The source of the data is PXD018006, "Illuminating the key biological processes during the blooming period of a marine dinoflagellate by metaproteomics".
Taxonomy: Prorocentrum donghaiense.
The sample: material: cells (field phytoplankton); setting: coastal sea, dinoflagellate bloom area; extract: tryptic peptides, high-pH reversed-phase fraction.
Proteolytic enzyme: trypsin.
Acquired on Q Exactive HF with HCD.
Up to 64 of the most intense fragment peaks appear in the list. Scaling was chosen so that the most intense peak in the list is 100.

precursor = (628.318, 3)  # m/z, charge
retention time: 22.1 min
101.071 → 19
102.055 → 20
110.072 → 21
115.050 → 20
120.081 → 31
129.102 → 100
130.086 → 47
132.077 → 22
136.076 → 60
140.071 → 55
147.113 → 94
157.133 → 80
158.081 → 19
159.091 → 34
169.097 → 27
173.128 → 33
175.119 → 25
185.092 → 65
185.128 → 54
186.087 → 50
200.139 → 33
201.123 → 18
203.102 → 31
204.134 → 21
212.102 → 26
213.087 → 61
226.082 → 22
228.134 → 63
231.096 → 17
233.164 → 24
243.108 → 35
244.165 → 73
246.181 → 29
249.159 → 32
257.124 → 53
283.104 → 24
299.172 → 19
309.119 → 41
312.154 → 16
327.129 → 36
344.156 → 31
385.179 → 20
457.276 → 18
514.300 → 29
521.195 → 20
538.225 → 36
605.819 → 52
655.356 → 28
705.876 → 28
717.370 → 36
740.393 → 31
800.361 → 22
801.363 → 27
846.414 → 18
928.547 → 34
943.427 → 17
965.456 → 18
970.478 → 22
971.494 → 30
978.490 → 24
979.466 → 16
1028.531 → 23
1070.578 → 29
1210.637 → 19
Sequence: ETNQTVWQRPEGPNVK [very high]
PTMs: none
Chemical formula: C81H127N25O27
Calculated monoisotopic mass: 1881.9333 Da
Matched intensity: 33%
Protein match: WW domain-containing protein (PCOR1329_LOCUS8579, A0ABN9Q7P7)
Fragment matches:
y1	147.113
y2	246.181
y4	457.276
y5	514.300
y7	740.393
y10	1210.637
y10++	605.819
y11++	655.356
y12++	705.876
b2	231.096
y1-H2O	129.102
y1-NH3	130.086
b2-H2O	213.087
b3-H2O	327.129
a1	102.055
a2	203.102
int. TNQ	344.156
imm Q	101.071
imm W	159.091